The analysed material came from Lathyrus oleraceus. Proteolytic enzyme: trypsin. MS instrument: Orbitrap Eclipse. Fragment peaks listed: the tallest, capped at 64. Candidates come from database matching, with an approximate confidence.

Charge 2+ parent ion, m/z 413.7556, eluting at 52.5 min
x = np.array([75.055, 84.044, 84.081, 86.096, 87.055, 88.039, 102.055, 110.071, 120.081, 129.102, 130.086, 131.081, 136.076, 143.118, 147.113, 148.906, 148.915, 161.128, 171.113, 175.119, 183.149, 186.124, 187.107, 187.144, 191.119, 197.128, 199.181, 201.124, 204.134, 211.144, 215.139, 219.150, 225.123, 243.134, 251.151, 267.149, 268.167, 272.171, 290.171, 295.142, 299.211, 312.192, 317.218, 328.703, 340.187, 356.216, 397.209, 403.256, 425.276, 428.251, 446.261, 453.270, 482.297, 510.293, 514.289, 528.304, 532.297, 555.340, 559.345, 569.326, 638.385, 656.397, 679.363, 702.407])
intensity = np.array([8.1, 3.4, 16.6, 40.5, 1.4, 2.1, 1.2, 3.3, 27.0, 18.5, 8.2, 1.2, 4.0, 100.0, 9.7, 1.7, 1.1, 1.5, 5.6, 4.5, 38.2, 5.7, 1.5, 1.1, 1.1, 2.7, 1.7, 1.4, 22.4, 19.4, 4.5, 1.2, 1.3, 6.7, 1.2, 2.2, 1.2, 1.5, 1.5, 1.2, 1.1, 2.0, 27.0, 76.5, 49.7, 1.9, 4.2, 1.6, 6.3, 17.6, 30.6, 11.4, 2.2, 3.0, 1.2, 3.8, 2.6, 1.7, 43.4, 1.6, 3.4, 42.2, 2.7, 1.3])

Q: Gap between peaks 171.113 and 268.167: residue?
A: Measured gap 97.054 versus residue mass 97.053: a match to proline (P).

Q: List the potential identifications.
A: GIPLEIGK
Conf.: 0.99

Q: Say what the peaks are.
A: 143.118 [a_2], 328.703 [y_6(2+)], 340.187 [PLE internal], 559.345 [y_5], 656.397 [y_6], 86.096 [Imm-L/I], 183.149 [IP-CO internal], 446.261 [y_4], 317.218 [y_3], 204.134 [y_2], 211.144 [IP internal], 129.102 [y_1-H2O], 428.251 [y_4-H2O], 84.081 [Imm-K-NH3], 453.270 [IPLE internal], 147.113 [y_1], 130.086 [y_1-NH3], 243.134 [LE internal], 186.124 [y_2-H2O], 171.113 [b_2], 215.139 [LE-CO internal], 638.385 [y_6-H2O], 84.044 [Imm-E-H2O], 510.293 [b_5], 482.297 [a_5], 356.216 [LEI internal], 187.107 [y_2-NH3], 225.123 [LE-H2O internal], 268.167 [b_3], 102.055 [Imm-E]

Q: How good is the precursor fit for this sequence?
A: Since the calculated m/z is 413.7553, the error works out to +0.8 ppm.

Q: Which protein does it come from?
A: 1-deoxy-D-xylulose-5-phosphate synthase (KIW84_041058, A0A9D4X742, Pisum sativum), residues 562 to 569.

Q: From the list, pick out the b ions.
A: b2, b3 and b5.